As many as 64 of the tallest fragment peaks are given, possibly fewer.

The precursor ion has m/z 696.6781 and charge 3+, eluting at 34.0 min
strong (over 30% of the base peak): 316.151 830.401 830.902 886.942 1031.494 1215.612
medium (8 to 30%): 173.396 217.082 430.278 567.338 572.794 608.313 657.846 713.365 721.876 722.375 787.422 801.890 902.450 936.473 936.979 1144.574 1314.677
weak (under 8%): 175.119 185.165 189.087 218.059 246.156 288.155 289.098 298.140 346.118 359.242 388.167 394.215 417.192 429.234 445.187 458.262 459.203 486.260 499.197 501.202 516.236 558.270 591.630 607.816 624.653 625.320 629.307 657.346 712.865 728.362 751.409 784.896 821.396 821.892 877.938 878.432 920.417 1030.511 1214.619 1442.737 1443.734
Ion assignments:
  175.12 y1 +R
  246.16 y2 +A
  359.24 y3 +L
  430.28 y4 +A
  567.34 y5 +H
  787.42 y7 +GY
  394.22 y7++
  902.45 y8 +D
  1031.49 y9 +Q(deam)
  1144.57 y10 +L
  572.79 y10++
  1215.61 y11 +A
  608.31 y11++
  1314.68 y12 +V
  657.85 y12++
  1442.74 y13 +Q
  721.88 y13++
  801.89 y14++ +C(cam)
  830.40 y15++ +G
  886.94 y16++ +L
  591.63 y16+++
  936.47 y17++ +V
  624.65 y17+++
  217.08 b2 +TD
  316.15 b3 +V
  429.23 b4 +L
  486.26 b5 +G
  712.87 y13-H2O++
  821.40 y15-H2O++
  821.89 y15-NH3++
  877.94 y16-H2O++
  878.43 y16-NH3++
  298.14 b3-H2O
  189.09 a2
  288.16 a3
  458.26 a5
  218.06 GC(cam) internal
  289.10 C(cam)Q internal
  346.12 GC(cam)Q internal
  388.17 C(cam)QV internal
  445.19 GC(cam)QV internal
  459.20 LGC(cam)Q internal
  722.38 y13++ isotope
  830.90 y15++ isotope
  936.98 y17++ isotope
  1443.73 y13 isotope
First choice: TDVLGC(cam)QVALQ(deam)DGYHALAR - 0.99
Mods: carbamidomethylation on C6 and deamidation on Q11
Molecular formula: C89H142N26O30S
Calculated mass: 2087.0106 Da
Share of listed intensity explained: 87%
Neutral mass: 2087.012 Da

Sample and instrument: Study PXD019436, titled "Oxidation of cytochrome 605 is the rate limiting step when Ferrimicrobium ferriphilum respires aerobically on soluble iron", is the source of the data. The specimen is from Ferrimicrobium acidiphilum DSM 19497. Conditions of this sample: run type: fraction series; strain: DSM 19497; material: cells; fraction: basic reverse phase fraction 09. Cleavage enzyme: trypsin. These are HCD spectra acquired on Orbitrap Fusion.